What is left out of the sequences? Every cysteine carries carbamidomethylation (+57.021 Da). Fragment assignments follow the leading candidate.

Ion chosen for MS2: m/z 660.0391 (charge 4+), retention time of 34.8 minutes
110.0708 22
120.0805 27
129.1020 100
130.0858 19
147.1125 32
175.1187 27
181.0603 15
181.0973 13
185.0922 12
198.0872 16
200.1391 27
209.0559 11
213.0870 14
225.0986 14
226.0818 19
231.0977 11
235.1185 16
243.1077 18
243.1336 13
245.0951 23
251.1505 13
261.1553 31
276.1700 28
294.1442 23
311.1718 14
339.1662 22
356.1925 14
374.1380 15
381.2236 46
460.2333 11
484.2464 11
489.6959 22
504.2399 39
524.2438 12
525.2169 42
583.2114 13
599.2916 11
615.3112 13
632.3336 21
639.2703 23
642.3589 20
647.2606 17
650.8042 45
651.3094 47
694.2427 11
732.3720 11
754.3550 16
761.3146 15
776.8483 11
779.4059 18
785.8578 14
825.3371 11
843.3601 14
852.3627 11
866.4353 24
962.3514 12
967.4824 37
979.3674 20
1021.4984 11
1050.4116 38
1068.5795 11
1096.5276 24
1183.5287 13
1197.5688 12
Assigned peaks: 129.10: y1-H2O | 525.22: b10-H2O²⁺ | 504.24: y4 | 1050.41: b10-NH3 | 967.48: y8 | 147.11: y1 | 261.16: y2 | 276.17: internal-FK | 120.08: imm. F | 866.44: y7 | 1096.53: y9 | 245.10: internal-PM[+15.9949] | 639.27: b6-H2O | 110.07: imm. H | 489.70: b9-H2O²⁺ | 339.17: b3-NH3 | 632.33: y5 | 979.37: b9-NH3 | 130.09: y1-NH3 | 226.08: b2-NH3 | 243.11: b2 | 779.41: y6 | 647.26: b12-H2O²⁺ | 374.14: internal-PM[+15.9949]E | 761.31: y20³⁺ | 785.86: y13²⁺ | 225.10: b2-H2O | 213.09: internal-ET-H2O | 356.19: b3 | 615.31: y5-NH3 | 243.13: internal-LE | 1197.57: y10 | 524.24: y13³⁺ | 776.85: y13-H2O²⁺ | 484.25: y8²⁺ | 599.29: y10²⁺ | 231.10: internal-ET
Interpretation: QNLEGDHSDAPM[+15.9949]ETETSFKNENK (confidence 99%)
Elemental formula: C107H165N31O45S; Mass error: -0.9 ppm; Share of listed intensity explained: 63%; Backbone bonds with an ion: 12 of 22; Species: Homo sapiens

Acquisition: In terms of species, the sample is from Homo sapiens. Conditions of this sample: clinical group: histologically normal; time: adult; material: ovary; extract: SDS-PAGE gel protein fractionation; method: gel fractionation, LTQ Orbitrap Elite; fraction: 09. Proteins were subjected to digestion with trypsin. Precursor fragmentation: HCD.